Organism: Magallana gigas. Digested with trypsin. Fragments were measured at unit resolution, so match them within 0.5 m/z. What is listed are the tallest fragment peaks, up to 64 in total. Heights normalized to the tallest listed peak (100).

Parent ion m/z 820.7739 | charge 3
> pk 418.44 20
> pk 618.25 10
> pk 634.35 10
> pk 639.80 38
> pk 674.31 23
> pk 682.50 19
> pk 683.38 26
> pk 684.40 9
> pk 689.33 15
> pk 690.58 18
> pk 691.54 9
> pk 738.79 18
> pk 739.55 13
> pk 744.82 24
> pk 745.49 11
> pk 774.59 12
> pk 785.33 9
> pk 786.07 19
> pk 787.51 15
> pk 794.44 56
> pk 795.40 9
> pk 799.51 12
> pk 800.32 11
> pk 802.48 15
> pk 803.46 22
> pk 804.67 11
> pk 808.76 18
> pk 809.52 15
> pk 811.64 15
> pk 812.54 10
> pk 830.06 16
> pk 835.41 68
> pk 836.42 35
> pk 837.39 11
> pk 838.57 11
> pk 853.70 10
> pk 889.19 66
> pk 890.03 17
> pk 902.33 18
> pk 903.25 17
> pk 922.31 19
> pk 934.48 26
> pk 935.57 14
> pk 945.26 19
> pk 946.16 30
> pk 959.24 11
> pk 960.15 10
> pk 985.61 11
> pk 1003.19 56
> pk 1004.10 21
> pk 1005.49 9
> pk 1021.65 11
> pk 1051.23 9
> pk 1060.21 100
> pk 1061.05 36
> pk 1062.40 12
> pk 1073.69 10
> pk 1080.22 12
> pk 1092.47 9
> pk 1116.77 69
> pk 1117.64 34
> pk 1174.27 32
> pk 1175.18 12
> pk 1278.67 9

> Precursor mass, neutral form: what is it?
Subtract 1.00728 from the m/z and multiply the result by 3: 2459.300 Da.

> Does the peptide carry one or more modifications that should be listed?
No, none to report.

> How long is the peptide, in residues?
23 residues long.

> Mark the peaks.
* 418.44 = y8(2+)
* 682.50 = y13(2+)
* 774.59 = y15(2+)
* 785.33 = b7
* 835.41 = y8
* 836.42 = y8 isotope
* 889.19 = y17(2+)
* 934.48 = y9
* 935.57 = y9 isotope
* 1003.19 = y19(2+)
* 1060.21 = y20(2+)
* 1062.40 = y10
* 1116.77 = y21(2+)
* 1174.27 = y22(2+)

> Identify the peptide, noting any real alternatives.
IDINDLTQALSTLQVPQTPGHAK
Estimated confidence: high
Close rivals: none found